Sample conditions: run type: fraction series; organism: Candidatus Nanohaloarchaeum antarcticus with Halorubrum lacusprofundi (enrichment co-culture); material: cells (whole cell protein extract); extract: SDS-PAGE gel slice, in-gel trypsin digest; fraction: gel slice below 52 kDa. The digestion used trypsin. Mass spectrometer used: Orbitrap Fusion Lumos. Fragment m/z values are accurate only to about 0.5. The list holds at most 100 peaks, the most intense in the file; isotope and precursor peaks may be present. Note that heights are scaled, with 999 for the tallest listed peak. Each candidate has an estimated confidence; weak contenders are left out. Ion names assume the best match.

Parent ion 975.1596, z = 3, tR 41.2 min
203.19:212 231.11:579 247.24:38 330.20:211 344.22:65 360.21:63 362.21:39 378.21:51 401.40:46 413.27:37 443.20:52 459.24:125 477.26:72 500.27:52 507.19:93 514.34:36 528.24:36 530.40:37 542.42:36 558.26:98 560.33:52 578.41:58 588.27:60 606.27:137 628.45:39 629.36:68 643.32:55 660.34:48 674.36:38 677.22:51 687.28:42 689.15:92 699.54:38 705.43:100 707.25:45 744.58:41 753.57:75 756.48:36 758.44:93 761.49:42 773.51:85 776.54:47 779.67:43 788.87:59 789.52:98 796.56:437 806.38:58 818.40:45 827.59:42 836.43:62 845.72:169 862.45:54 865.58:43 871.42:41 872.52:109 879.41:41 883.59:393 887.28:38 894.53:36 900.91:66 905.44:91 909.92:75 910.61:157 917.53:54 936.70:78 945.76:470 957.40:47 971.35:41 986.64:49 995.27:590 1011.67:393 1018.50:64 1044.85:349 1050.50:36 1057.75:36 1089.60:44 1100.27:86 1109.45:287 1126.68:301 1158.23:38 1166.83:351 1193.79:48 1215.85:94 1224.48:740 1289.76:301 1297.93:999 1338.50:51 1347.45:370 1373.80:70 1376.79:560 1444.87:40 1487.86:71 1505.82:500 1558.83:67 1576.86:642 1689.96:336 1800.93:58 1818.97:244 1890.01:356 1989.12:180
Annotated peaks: 203.19 is a2 | 231.11 is b2 | 330.20 is b3 | 401.40 is y3 | 459.24 is b4-H2O | 477.26 is b4 | 500.27 is y4 | 628.45 is y5 | 689.15 is y12 2+ | 699.54 is y6 | 707.25 is b6 | 753.57 is y13 2+ | 788.87 is y14 2+ | 796.56 is y7 | 836.43 is b7 | 845.72 is y15 2+ | 883.59 is y8 | 909.92 is y16 2+ | 945.76 is y17 2+ | 995.27 is y18 2+ | 1011.67 is y9 | 1044.85 is y19 2+ | 1100.27 is y20-H2O 2+ | 1109.45 is y20 2+ | 1126.68 is y10 | 1166.83 is y21 2+ | 1215.85 is y22-NH3 2+ | 1224.48 is y22 2+ | 1289.76 is y11 | 1297.93 is y23 2+ | 1347.45 is y24 2+ | 1376.79 is y12 | 1487.86 is y13-H2O | 1505.82 is y13 | 1558.83 is y14-H2O | 1576.86 is y14 | 1689.96 is y15 | 1818.97 is y16 | 1890.01 is y17 | 1989.12 is y18
Plausible peptides:
* TEVFDDEVVAELAESYDKSPAQVILR [0.99]
PTMs: none
Formula: C129H203N31O46
Monoisotopic mass: 2922.4498 Da
Intensity explained: 76%
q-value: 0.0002